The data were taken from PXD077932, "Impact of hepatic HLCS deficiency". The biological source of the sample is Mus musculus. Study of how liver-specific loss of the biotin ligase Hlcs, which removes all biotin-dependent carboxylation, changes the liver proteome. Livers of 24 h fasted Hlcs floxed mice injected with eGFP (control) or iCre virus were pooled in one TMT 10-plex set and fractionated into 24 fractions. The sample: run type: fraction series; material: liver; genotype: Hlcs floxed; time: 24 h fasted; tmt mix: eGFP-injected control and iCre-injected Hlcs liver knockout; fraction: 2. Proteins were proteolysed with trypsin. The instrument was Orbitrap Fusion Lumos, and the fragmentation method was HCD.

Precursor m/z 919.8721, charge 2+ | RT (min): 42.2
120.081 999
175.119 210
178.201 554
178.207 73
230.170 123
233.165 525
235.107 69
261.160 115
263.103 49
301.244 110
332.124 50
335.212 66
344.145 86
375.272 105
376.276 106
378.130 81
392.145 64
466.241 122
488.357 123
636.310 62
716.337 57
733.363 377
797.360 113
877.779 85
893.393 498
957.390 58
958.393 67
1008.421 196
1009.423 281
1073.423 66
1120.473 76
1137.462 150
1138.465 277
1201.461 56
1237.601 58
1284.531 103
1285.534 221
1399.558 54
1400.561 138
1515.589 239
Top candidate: FLDDFEDC[Carbamidomethyl]PSM[Oxidation]YQR
Probability correct: 85%
PTMs: carbamidomethylation on C8 and oxidation on M11; Elemental formula: C79H111N19O28S2; Precursor mass error: +0.5 ppm; Intensity explained: 57%; Backbone bonds with an ion: 6 of 13; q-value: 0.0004; Protein's organism: Mus musculus; Order not shown by the fragments: F1-L2, D3-F5, E6-D7, P9-M11, Y12-Q13
Peak labels:
120.081 Imm-F
233.165 a2
893.393 y7-CH4SO
733.363 y6-CH4SO
175.119 y1
1008.421 y8-CH4SO
1137.462 y9-CH4SO
466.241 y3
261.160 b2
797.360 y6
1284.531 y10-CH4SO
344.145 int LDD
378.130 int DDF
958.393 y7 isotope
392.145 int DFE
636.310 y5-CH4SO
957.390 y7
1201.461 y9
1399.558 y11-CH4SO